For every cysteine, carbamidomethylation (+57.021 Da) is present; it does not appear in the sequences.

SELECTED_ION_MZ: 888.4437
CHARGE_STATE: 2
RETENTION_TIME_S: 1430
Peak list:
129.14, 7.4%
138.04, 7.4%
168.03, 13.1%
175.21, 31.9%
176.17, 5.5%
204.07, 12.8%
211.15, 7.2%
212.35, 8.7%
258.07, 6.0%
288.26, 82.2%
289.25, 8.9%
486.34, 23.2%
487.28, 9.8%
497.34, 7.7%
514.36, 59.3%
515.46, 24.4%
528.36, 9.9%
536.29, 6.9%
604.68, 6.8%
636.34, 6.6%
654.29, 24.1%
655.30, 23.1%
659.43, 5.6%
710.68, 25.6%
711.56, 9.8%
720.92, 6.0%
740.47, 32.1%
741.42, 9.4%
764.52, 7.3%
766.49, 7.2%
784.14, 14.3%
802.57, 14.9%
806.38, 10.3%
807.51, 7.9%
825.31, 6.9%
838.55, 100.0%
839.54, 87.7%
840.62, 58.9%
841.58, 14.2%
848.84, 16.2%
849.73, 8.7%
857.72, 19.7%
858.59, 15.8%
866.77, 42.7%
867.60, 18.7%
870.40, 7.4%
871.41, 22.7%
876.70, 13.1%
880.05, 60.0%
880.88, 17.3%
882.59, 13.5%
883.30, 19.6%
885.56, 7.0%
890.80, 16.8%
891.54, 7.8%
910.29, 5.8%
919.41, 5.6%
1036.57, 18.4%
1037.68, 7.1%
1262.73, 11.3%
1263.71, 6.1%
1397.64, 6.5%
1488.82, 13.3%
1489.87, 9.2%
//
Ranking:
1) YM[+15.9949]DQWVPVINLPER (90%)
Monoisotopic mass: 1774.8712 Da
Source protein: Growth arrest and DNA damage-inducible protein GADD45 alpha (GADD45A, P24522)
Protein positions: 152-165
Observed mass: 1774.873 Da
Marked peaks: 175.21 (y1), 514.36 (y4), 840.62 (y7), 1036.57 (y9), 740.47 (b5), 1262.73 (b10), 497.34 (y4-NH3), 536.29 (b4-H2O), 919.41 (b7-NH3), 515.46 (y4+i), 841.58 (y7+i), 1037.68 (y9+i), 1263.71 (b10+i)

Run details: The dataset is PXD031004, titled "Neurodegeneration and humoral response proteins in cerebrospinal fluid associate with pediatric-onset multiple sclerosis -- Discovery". Taxonomy: Homo sapiens. Experimental condition: material: cerebrospinal fluid; time: first demyelinating attack. Digest: trypsin. Instrument: Orbitrap Fusion. The fragment scans are low resolution (about ±0.5 m/z).